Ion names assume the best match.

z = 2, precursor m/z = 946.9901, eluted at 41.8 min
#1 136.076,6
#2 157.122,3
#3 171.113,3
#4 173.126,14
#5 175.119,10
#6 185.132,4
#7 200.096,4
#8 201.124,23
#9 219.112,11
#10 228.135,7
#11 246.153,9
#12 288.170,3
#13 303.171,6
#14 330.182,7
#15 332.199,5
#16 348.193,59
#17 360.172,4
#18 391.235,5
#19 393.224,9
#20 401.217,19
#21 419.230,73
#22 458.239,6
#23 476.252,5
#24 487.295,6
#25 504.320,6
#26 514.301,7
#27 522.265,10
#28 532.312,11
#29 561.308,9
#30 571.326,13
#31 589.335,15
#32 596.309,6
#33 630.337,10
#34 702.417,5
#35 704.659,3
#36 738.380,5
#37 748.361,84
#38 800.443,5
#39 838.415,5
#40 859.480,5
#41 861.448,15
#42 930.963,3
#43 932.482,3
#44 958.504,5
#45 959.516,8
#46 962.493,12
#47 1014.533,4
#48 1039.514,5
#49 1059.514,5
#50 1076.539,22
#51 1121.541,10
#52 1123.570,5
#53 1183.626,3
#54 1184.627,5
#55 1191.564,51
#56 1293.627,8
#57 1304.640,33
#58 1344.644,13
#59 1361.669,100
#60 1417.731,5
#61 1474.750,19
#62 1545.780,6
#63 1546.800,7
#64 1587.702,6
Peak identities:
* 175.119 = y1 +R
* 246.153 = y2 +A
* 393.224 = y3 +F
* 522.265 = y4 +E
* 748.361 = y6 +PE
* 861.448 = y7 +L
* 962.493 = y8 +T
* 1076.539 = y9 +N
* 1191.564 = y10 +D
* 1304.640 = y11 +I
* 1361.669 = y12 +G
* 1474.750 = y13 +I
* 1545.780 = y14 +A
* 201.124 = b2 +SL
* 348.193 = b3 +F
* 419.230 = b4 +A
* 532.312 = b5 +I
* 589.335 = b6 +G
* 702.417 = b7 +I
* 1059.514 = y9-NH3
* 1344.644 = y12-NH3
* 838.415 = y15-NH3^2
* 330.182 = b3-H2O
* 401.217 = b4-H2O
* 514.301 = b5-H2O
* 571.326 = b6-H2O
* 1014.533 = b10-H2O
* 173.126 = a2
* 391.235 = a4
* 504.320 = a5
* 171.113 = internal IG
* 219.112 = internal FA
* 332.199 = internal LFA
Candidate: SLFAIGIDNTLPEEFAR
Confidence in the match: 99%
Elemental formula: C86H133N21O27; Mass error: -1.2 ppm; Bond coverage: 14 of 16; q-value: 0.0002; Protein's organism: Escherichia coli; Neutral mass: 1891.966 Da

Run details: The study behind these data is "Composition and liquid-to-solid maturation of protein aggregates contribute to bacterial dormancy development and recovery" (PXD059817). Sample source (organism): Escherichia coli. Digestion enzyme: trypsin. MS instrument: Q Exactive HF.